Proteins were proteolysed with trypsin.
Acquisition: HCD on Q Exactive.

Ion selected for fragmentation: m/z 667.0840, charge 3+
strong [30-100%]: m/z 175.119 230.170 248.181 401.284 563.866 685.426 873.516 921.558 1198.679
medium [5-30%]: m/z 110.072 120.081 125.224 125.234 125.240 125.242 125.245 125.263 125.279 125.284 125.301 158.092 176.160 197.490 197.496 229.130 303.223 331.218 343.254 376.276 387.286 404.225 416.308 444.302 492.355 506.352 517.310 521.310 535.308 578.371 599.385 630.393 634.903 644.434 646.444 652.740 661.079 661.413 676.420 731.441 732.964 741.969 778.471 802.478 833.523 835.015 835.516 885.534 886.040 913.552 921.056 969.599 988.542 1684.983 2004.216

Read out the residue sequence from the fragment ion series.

Since the precursor at m/z 667.0840 has charge 3+, its neutral mass is 1998.230 Da.

Stepping through the y ions from the C-terminus, beginning from water plus a proton (19.018):
y1 175.119: +156.101 = R
y? 404.225: +229.106 = a gap consistent with Q + T
y? 517.310: +113.085 = L/I
y? 630.393: +113.083 = L/I
y? 731.441: +101.048 = T
y? 802.478: +71.037 = A
y? 873.516: +71.038 = A
y? 988.542: +115.026 = D
y? 1198.679: +210.137 = a gap consistent with L/I + P
Between the last y ion and the whole peptide (MH+): 800.56 = an unread stretch

From the N-terminus, the b series, with one proton (1.007) as its origin:
b1 331.218: +330.211 = T with the terminal +229.16
b2 444.302: +113.084 = L/I

Between the cleavages of b 444.302 and y 1198.679, by the precursor mass: 357.26 = K(+229.16)

From these steps alone: (+229.16)-TLK(+229.16)(210.137 Da)DAATLL(229.106 Da)R. Mass does not tell L from I, so L stands for either.

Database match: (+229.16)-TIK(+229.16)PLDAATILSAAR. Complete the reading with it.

210.137: PL, 210.137 by calculation
229.106: SAA, 229.106 by calculation
Total: 1998.224 Da calculated, 1998.230 Da from the precursor.

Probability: 99%
What each peak is: y1 (175.119); y4 (404.225); y5 (517.310); y6 (630.393); y7 (731.441); y8 (802.478); y9 (873.516); y10 (988.542); y12 (1198.679); y13(2+) (778.471); y14(2+) (835.015); b1 (331.218); b2 (444.302); b3(2+) (401.284); b5(2+) (506.352); b6(2+) (563.866); b7(2+) (599.385); b8(2+) (634.903); b9(2+) (685.426); b10(2+) (741.969); y1-NH3 (158.092); y2-NH3 (229.130); b9-H2O(2+) (676.420); b10-H2O(2+) (732.964); a1 (303.223); a2 (416.308); precursor-H2O(3+) (661.079); precursor-NH3(3+) (661.413); whole tag (230.170); y14(2+) iso1 (835.516)